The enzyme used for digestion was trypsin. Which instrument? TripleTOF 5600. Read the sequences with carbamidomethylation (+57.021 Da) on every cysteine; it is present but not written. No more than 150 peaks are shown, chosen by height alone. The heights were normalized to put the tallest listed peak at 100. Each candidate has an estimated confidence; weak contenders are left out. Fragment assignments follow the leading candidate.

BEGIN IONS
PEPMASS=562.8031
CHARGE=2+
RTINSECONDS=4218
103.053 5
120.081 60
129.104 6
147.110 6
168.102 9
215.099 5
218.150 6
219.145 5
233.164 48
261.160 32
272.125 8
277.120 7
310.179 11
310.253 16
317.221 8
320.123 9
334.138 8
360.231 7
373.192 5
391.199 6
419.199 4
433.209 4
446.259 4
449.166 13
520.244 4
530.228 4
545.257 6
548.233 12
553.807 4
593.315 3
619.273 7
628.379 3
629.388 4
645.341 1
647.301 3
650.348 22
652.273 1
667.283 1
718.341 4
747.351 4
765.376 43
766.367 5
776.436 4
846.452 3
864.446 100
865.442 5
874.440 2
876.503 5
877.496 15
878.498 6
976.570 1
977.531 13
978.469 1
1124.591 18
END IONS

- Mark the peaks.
  y(2) +AK 218.150
y(3) +V 317.221
y(4) +E 446.259
y(6) +GF 650.348
y(7) +D 765.376
y(8) +V 864.446
y(9) +L 977.531
b(2) +FL 261.160
b(3) +V 360.231
y(1)-H2O 129.104
a(2) 233.164
prec 1124.591
int(VDG) 272.125
int(FE) 277.120
int(DGF) 320.123
int(GFE) 334.138
int(GFEV) 433.209
int(DGFE) 449.166
F immonium 120.081
y(8) iso1 865.442

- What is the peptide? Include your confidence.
  - FLVDGFEVAK (confidence 99%)

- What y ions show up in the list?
  y2, y3, y4, y6, y7, y8 and y9.

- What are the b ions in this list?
  b2 and b3.